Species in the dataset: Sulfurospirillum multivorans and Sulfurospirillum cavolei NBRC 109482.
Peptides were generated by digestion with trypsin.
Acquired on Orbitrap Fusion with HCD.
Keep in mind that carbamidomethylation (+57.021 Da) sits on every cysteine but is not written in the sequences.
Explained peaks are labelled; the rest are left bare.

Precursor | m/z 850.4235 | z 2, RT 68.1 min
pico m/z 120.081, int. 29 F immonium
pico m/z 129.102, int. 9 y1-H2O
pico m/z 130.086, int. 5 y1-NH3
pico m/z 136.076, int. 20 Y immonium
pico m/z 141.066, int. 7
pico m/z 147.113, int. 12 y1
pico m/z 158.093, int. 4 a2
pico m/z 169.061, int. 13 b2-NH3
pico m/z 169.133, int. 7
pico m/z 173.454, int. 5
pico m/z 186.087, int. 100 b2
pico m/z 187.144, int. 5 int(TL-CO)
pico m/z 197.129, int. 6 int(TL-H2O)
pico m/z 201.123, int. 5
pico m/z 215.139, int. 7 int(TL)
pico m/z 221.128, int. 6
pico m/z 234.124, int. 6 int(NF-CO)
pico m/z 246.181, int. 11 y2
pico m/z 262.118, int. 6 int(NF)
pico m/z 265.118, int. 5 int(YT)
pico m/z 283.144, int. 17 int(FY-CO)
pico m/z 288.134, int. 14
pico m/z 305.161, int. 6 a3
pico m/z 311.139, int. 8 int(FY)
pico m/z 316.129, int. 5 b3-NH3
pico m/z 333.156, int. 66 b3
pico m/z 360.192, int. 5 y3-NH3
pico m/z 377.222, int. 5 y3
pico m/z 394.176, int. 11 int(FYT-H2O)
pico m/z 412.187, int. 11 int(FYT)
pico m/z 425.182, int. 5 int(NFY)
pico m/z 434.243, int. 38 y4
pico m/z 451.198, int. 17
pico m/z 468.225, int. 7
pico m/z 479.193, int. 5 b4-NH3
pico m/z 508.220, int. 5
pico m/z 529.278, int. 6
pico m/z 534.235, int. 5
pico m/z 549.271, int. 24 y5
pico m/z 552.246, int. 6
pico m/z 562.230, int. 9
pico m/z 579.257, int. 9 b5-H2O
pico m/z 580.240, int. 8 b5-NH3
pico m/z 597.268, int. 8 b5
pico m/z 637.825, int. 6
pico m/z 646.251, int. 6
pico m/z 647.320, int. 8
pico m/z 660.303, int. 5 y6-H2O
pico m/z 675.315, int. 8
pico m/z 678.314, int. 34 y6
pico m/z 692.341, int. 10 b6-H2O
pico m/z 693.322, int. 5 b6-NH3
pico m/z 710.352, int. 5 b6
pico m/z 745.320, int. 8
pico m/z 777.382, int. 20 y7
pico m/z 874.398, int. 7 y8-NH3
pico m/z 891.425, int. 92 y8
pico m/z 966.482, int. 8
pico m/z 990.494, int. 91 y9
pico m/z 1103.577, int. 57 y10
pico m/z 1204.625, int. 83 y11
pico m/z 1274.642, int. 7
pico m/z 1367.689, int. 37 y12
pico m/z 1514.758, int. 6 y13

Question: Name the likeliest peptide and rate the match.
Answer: ANFYTLVNVEDGMVK
Estimated confidence: near certain, 99%

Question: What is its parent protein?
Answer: Nitrogenase iron-molybdenum cofactor biosynthesis protein, NifX-like (SMUL_1669, A0AA86AP08, Sulfurospirillum multivorans), residues 24 to 38.

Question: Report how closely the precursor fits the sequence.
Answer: The theoretical m/z is 850.4216, which gives an error of +2.2 ppm.

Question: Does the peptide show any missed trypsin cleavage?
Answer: Zero missed sites.